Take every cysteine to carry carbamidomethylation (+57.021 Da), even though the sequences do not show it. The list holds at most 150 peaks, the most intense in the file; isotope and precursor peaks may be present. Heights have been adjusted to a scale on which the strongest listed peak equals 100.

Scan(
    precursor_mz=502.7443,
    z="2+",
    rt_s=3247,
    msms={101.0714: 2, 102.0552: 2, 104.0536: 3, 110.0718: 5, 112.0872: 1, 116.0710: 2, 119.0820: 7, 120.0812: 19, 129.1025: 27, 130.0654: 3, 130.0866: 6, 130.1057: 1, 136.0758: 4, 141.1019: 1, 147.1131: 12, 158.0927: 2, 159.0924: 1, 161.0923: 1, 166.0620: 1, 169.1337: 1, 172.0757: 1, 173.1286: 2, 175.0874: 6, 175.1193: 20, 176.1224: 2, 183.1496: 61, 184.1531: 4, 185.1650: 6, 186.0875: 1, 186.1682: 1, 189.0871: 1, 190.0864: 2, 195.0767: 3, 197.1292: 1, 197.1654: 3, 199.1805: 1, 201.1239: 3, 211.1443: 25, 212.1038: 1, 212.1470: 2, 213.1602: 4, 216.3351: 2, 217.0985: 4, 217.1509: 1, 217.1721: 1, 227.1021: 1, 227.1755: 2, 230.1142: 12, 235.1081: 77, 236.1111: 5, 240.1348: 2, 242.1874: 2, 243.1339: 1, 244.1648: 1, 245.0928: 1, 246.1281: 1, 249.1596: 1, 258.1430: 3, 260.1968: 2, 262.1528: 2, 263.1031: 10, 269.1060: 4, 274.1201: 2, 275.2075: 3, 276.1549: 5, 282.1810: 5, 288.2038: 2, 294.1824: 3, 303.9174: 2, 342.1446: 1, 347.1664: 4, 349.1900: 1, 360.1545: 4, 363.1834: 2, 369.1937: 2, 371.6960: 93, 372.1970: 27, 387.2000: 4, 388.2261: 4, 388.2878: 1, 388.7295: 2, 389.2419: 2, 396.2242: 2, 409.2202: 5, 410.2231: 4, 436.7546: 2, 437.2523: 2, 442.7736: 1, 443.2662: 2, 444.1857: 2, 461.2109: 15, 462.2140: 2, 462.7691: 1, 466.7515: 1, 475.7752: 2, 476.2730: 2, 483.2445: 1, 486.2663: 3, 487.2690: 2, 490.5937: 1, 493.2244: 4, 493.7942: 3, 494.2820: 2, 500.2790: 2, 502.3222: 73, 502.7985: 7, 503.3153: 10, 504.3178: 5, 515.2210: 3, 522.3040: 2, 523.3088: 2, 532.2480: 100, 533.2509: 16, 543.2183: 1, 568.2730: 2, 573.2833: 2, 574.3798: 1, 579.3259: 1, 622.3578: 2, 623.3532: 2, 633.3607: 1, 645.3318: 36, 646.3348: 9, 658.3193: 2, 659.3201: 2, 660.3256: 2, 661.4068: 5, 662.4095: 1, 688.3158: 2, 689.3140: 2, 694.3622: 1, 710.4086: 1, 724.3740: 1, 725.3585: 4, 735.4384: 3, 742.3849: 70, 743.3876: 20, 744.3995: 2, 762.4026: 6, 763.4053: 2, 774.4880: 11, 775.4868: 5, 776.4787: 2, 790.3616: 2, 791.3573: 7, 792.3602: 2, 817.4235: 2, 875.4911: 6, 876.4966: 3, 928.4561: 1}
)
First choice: DFPIANGDR (99%)
Modified residues: none
Elemental formula: C43H65N13O15
Monoisotopic mass: 1003.4723 Da
Intensity explained: 61%
Cleavages seen: 6 of 8
Precursor neutral mass: 1003.474 Da
Order not fixed by the main ion series: D1-F2, G7-D8
Interpreted peaks: 532.2480 -> y(5), 371.6960 -> y(7)(2+), 235.1081 -> a(2), 742.3849 -> y(7), 183.1496 -> int(PI-CO), 645.3318 -> y(6), 372.1970 -> y(7)(2+) isotope, 211.1443 -> int(PI), 175.1193 -> y(1), 743.3876 -> y(7) isotope, 120.0812 -> Imm-F, 533.2509 -> y(5) isotope, 461.2109 -> y(4), 263.1031 -> b(2), 646.3348 -> y(6) isotope, 236.1111 -> a(2) isotope, 282.1810 -> int(PIA), 360.1545 -> b(3), 347.1664 -> y(3), 184.1531 -> int(PI-CO) isotope, 725.3585 -> y(7)-NH3, 515.2210 -> y(5)-NH3, 658.3193 -> b(6), 363.1834 -> y(7)-NH3(2+), 568.2730 -> int(PIANGD), 444.1857 -> y(4)-NH3, 462.2140 -> y(4) isotope, 158.0927 -> y(1)-NH3, 212.1470 -> int(PI) isotope, 176.1224 -> y(1) isotope, 396.2242 -> int(PIAN), 342.1446 -> b(3)-H2O, 245.0928 -> b(2)-H2O, 186.0875 -> int(AN), 724.3740 -> y(7)-H2O, 112.0872 -> Imm-R-NH3

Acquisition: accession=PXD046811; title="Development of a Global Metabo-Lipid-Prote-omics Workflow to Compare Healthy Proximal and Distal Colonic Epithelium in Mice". Species of origin: Mus musculus. Recorded for this sample: genotype: wild type; health: healthy. Digestion was done with trypsin. MS instrument: Q Exactive HF-X | fragmentation: HCD.